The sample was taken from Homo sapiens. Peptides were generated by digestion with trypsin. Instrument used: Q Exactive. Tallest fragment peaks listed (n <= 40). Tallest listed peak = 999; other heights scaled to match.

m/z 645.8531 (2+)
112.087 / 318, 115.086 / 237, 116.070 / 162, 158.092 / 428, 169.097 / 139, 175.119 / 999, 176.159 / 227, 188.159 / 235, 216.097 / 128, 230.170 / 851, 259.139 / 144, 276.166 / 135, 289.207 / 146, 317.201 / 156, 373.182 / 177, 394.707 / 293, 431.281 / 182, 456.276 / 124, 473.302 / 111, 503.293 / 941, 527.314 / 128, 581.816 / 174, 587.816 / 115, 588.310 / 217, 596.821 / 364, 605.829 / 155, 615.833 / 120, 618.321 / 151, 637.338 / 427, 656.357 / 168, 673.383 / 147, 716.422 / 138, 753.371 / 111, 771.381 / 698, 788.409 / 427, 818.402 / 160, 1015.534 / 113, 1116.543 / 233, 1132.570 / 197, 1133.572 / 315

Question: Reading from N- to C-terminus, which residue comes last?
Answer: Arginine, i.e. R.

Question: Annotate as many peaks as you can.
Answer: {"y_1 +R": 175.119, "y_2 +T": 276.166, "y_4 +LN": 503.293, "y_5 +D": 618.321, "y_7 +AE": 818.402, "b_1 +[TMT6plex]-S": 317.201, "b_2 +R": 473.302, "b_4 +AE": 673.383, "b_5 +D": 788.409, "b_5++": 394.707, "b_7 +LN": 1015.534, "y_1-NH3": 158.092, "y_2-NH3": 259.139, "y_3-NH3": 373.182, "b_2-NH3": 456.276, "b_3-NH3": 527.314, "b_4-NH3": 656.357, "b_5-NH3": 771.381, "a_1": 289.207, "prec-NH3++": 637.338, "internal NT": 216.097, "immonium R-NH3": 112.087, "tag ion": 230.170}

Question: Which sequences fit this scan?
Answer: [TMT6plex]-SRAEDLNTR [0.99]

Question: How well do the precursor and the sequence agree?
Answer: Taking 645.8518 as the calculated m/z, the error equals +2.0 ppm.